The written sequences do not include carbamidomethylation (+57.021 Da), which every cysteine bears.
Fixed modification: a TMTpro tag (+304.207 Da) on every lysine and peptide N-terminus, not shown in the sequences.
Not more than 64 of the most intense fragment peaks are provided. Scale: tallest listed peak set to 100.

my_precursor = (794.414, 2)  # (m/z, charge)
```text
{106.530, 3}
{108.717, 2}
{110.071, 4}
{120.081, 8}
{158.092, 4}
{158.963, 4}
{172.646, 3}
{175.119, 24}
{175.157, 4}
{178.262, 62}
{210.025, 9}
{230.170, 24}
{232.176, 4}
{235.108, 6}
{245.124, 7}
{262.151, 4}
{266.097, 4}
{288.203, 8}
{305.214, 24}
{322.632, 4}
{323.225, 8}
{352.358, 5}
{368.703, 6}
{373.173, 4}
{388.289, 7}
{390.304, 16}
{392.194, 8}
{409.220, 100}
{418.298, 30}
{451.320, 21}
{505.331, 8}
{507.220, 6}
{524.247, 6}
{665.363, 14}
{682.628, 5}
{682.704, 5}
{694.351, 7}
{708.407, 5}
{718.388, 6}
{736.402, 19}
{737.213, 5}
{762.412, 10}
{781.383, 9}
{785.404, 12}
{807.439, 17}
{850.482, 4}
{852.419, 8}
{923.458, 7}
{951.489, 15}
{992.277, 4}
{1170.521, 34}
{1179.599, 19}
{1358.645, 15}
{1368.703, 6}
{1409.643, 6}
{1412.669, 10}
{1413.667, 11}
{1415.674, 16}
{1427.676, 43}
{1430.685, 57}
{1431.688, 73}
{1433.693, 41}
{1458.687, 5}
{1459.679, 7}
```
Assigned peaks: {"imm F": 120.081, "y1-NH3": 158.092, "y1": 175.119, "int. FS": 235.108, "y2-NH3": 245.124, "y2": 262.151, "tag ion": 305.214, "int. SGID": 373.173, "a1": 390.304, "y3-NH3": 392.194, "y3": 409.220, "b1": 418.298, "b2": 505.331, "y4-NH3": 507.220, "y4": 524.247, "b3": 665.363, "y6": 694.351, "a4": 708.407, "b4-H2O": 718.388, "b4": 736.402, "y7": 781.383, "precursor-H2O^2": 785.404, "b5": 807.439, "y8": 852.419, "y9": 923.458, "b7": 951.489, "y11": 1170.521, "b9": 1179.599}
Match: LSCAASGIDFSR (almost certain)
Modifications: only the fixed ones
Monoisotopic mass: 1586.8047 Da
Intensity explained: 46%
Bonds covered: 11 of 11
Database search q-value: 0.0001
Measured neutral mass: 1586.813 Da
Stretches of unproven order: none

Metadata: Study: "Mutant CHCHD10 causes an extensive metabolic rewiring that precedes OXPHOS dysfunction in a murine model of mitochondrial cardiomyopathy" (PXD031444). Sample: Mus musculus. Heart tissue was minced, homogenized and lysed in 9 M urea, 50 mM Tris pH 8 with phosphatase and protease inhibitors. LC-MS/MS was run on an Orbitrap Fusion Lumos. The sample: material: heart. Protease: trypsin. Instrument and fragmentation method: Orbitrap Fusion Lumos, HCD.